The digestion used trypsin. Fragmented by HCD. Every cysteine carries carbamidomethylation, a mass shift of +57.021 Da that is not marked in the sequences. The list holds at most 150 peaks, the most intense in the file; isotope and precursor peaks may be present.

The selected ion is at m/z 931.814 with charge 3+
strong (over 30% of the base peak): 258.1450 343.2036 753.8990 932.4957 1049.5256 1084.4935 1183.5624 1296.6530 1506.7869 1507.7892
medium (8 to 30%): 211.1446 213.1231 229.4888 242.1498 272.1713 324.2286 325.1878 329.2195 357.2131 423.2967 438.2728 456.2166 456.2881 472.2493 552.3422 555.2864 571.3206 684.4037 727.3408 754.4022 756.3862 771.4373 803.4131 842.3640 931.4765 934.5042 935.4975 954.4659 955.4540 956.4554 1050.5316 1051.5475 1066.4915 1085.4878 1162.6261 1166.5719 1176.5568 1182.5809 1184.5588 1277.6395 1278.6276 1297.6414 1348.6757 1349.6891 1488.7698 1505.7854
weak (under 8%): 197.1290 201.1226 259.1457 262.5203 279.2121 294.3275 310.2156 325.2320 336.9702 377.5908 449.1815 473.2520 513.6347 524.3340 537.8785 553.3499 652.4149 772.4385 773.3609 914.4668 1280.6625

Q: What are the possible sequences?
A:
1. LQTLPVTTEIDSFADIDYSLVEAPR | confident, 99%

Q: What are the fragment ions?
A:
242.1498	b2
272.1713	y2
310.2156	int. LPV
325.1878	b3-H2O
343.2036	b3
438.2728	b4-H2O
456.2881	b4
472.2493	y4
473.2520	y4 isotope
571.3206	y5
652.4149	b6
684.4037	y6
771.4373	y7
772.4385	y7 isotope
934.5042	y8
1049.5256	y9
1050.5316	y9 isotope
1162.6261	y10
1277.6395	y11
1280.6625	b12-H2O
1348.6757	y12
1349.6891	y12 isotope